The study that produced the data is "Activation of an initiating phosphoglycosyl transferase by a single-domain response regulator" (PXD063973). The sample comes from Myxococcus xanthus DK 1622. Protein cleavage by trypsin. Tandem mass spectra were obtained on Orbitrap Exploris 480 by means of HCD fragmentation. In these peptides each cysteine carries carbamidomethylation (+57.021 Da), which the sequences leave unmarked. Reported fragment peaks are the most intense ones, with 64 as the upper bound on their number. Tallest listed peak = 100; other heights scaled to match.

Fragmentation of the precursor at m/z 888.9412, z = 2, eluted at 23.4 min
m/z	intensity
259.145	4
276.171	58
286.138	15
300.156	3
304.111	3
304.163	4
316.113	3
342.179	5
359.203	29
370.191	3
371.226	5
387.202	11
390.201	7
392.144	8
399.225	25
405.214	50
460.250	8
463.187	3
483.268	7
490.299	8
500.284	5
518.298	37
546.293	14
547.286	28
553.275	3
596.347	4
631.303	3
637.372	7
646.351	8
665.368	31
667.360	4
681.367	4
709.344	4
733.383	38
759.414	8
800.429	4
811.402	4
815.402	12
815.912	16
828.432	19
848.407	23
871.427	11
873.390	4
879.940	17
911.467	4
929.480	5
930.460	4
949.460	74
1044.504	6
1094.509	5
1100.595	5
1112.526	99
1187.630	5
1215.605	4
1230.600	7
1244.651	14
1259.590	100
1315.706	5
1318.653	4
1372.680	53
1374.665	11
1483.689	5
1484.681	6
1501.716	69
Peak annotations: y3 +PSR (359.203); y4 +T (460.250); y5 +S (547.286); y6 +V (646.351); y7 +S (733.383); y8 +D (848.407); y9 +T (949.460); y10 +Y (1112.526); y11 +F (1259.590); y12 +L (1372.680); y13 +E (1501.716); y14++ +K (815.402); b2 +FK (276.171); b3 +E (405.214); b4 +L (518.298); b5 +F (665.368); b6 +Y (828.432); b7 +T (929.480); b8 +D (1044.504); b10 +SV (1230.600); y3-NH3 (342.179); y10-H2O (1094.509); y13-H2O (1483.689); y13-NH3 (1484.681); b2-NH3 (259.145); b3-H2O (387.202); b4-H2O (500.284); b6-NH3 (811.402); b7-H2O (911.467); a4 (490.299); a5 (637.372); a6 (800.429); prec-H2O++ (879.940); internal STP (286.138); internal ELF (390.201)
Leading candidate: FKELFYTDSVSTPSR
Match confidence: 99%
Alternatives: -
Modifications: none
Molecular formula: C81H121N19O26
Calculated monoisotopic mass: 1775.8730 Da
Share of listed intensity explained: 82%
Bonds covered: 12 of 14
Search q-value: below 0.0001
Protein match: prolyl oligopeptidase (pep, Q1DAS8)
Organism: Myxococcus xanthus
Neutral mass: 1775.868 Da